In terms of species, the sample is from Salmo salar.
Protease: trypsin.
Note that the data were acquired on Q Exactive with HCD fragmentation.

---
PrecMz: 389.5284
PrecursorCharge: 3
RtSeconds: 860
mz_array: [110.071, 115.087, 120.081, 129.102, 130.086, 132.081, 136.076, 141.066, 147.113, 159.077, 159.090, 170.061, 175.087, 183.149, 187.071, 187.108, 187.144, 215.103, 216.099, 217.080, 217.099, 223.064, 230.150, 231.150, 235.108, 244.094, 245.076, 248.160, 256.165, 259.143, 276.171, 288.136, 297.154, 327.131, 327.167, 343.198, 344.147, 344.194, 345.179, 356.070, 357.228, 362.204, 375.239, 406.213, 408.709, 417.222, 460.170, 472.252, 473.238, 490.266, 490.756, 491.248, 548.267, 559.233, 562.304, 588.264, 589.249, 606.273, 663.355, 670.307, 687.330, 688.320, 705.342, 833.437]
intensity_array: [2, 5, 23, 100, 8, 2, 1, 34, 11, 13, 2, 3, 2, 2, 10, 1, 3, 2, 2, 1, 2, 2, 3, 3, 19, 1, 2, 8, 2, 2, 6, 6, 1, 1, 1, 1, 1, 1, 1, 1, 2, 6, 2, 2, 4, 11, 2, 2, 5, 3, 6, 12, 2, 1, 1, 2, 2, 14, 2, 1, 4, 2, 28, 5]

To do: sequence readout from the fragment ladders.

For precursor m/z 389.5284 and charge 3+: neutral mass 1165.563 Da.

y series, C-terminal residue first, counted from water plus a proton (19.018):
y1 147.113: +128.095 = K
y2 248.160: +101.047 = T
y3 362.204: +114.044 = N
y4 491.248: +129.044 = E
y5 606.273: +115.025 = D
y6 705.342: +99.069 = V
y7 833.437: +128.095 = K
Whole peptide (MH+) minus the last y ion: 333.13 = tentatively F + W, or M(+15.99) + W, order unknown

Combined: {333.13}KVDENTK. These steps give only the mass of each gap.

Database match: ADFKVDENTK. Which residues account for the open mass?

ADF weighs 333.132, for the gap of 333.13.
Calculated mass 1165.562 Da; observed 1165.563 Da.

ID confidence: 99%
Peak labels: 129.102 = y1-H2O, 705.342 = y6, 120.081 = immonium F, 606.273 = y5, 159.077 = a2, 491.248 = y4, 417.222 = y7^2, 147.113 = y1, 187.071 = b2, 130.086 = y1-NH3, 248.160 = y2, 362.204 = y3, 276.171 = int FK, 490.756 = y8^2, 473.238 = y4-H2O, 833.437 = y7, 408.709 = y7-NH3^2, 687.330 = y6-H2O, 230.150 = y2-H2O, 490.266 = int DFKV, 688.320 = y6-NH3, 375.239 = int FKV, 588.264 = y5-H2O, 216.099 = int NT, 215.103 = int VD, 589.249 = y5-NH3, 548.267 = y9^2, 245.076 = int DE, 460.170 = int DENT, 187.108 = int VD-CO, 345.179 = y3-NH3, 244.094 = int EN, 343.198 = int KVD, 344.194 = y3-H2O, 217.080 = int DE-CO, 344.147 = int VDE